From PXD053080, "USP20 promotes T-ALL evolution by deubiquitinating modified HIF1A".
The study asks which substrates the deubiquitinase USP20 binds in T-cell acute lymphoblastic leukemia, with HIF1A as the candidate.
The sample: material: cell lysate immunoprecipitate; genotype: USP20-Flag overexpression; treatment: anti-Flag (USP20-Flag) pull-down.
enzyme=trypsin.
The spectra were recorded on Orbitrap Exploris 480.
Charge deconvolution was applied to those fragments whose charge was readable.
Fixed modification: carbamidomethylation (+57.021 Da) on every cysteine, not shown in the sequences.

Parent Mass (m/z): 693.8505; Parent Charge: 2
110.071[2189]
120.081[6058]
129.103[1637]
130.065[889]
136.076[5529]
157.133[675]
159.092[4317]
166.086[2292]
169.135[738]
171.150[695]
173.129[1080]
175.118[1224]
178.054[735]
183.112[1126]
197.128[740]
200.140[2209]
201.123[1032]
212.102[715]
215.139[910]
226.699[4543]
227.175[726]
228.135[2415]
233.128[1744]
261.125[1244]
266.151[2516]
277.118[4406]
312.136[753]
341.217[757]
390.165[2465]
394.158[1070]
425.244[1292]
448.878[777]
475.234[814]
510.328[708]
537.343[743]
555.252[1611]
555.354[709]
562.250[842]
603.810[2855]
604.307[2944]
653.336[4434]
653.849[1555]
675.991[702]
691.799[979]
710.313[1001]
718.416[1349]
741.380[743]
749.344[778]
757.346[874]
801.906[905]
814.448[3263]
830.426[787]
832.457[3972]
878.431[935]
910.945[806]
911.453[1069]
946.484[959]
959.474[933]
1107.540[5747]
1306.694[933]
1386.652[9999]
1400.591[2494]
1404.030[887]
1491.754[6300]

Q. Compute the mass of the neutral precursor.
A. Result 1385.686 Da; calc: (m/z − 1.00728) × 2.

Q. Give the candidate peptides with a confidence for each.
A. QVLTLYNPYEF (prob. 0.99)

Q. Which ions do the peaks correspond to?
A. 120.081: immonium F; 136.076: immonium Y; 166.086: y1; 200.140: a2; 228.135: b2; 277.118: y2-H2O; 341.217: b3; 390.165: PYE internal; 425.244: b4-NH3; 537.343: b5-H2O; 555.252: y4; 555.354: b5; 718.416: b6; 814.448: b7-H2O; 832.457: b7

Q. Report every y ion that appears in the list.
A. y1 and y4.

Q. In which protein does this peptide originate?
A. Motile sperm domain-containing protein 1 (MOSPD1, Q9UJG1), residues 36 to 46.

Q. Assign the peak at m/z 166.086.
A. The peak at m/z 166.086 comes from y1, that is, the last residue (F), charge 1+.